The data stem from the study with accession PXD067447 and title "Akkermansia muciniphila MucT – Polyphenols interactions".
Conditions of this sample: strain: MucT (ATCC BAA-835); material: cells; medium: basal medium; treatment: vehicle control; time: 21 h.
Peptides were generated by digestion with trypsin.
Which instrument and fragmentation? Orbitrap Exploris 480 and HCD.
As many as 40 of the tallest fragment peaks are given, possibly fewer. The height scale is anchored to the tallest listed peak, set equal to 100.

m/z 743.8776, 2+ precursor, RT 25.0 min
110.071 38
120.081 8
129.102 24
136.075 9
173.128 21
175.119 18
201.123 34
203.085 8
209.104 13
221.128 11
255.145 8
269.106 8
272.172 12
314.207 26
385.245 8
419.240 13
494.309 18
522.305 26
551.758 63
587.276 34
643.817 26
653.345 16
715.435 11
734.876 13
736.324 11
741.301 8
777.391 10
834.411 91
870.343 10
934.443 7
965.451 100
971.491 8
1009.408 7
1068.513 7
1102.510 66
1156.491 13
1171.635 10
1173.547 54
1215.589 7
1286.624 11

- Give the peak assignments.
  965.45 y8
834.41 y7
1102.51 y9
551.76 y9(2+)
1173.55 y10
110.07 H immonium
201.12 b2
587.28 y10(2+)
643.82 y11(2+)
314.21 b3
522.31 b5
173.13 a2
175.12 y1
494.31 a5
653.35 b6
209.10 internal-AH
419.24 y3
734.88 parent-18(2+)
272.17 y2
1286.62 y11
777.39 y6
385.25 b4
269.11 internal-HM
255.15 y2-17
120.08 F immonium
1215.59 b11
1068.51 b10

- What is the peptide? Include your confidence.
  SLIAHMGTQEFPR
Assignment confidence: 99%

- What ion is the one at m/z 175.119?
  It is y1 at m/z 175.119: the last residue (R), charge 1+.

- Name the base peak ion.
  Identity of m/z 965.451: y8 - the last 8 residues (MGTQEFPR), charge 1+.